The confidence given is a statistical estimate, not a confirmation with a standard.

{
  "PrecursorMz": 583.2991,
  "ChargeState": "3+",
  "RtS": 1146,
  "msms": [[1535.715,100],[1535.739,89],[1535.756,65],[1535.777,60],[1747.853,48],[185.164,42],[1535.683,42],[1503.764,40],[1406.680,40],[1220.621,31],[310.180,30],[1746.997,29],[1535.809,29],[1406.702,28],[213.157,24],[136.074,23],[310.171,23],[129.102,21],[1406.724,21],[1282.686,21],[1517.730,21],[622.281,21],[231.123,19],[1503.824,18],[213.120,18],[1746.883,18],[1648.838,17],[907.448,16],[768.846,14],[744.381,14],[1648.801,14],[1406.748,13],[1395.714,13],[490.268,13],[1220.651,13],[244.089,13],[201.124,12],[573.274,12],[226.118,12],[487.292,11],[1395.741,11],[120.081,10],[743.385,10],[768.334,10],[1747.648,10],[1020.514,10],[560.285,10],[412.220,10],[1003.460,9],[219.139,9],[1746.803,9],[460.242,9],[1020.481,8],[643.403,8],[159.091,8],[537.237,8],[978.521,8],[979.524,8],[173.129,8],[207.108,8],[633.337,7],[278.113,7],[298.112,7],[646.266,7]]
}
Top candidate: VIEWTVGVCRDSVER - firm, 99%
Modifications: none; Formula: C75H122N22O24S; Monoisotopic mass: 1746.8723 Da; Error: +1.8 ppm; Share of listed intensity explained: 24%; From protein: Butyrophilin subfamily 2 member A1 (BTN2A1, Q7KYR7); Location: 395-409; Order not shown by the fragments: G7-D11, S12-R15
Peak identities:
imm W 159.091
a2 185.164
b2 213.157
y4 490.268
y10²⁺ 560.285
y6-H2O 743.385
y9-NH3 1003.460
y9 1020.481
y11 1220.621
y12 1406.680
y13-H2O 1517.730
y13 1535.739
y14 1648.801

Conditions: Organism of origin: Homo sapiens. Recorded for this sample: run type: fraction series; strain: IHW09090; material: HLA-homozygous B lymphoblastoid cells; medium: RPMI with 15% fetal bovine serum and sodium pyruvate; extract: HLA-DQ-bound peptides (SPVL3 antibody affinity eluate); fraction: RP-HPLC fraction 22. No enzymatic digestion preceded the measurement of these peptides. Data acquired on TripleTOF 5600.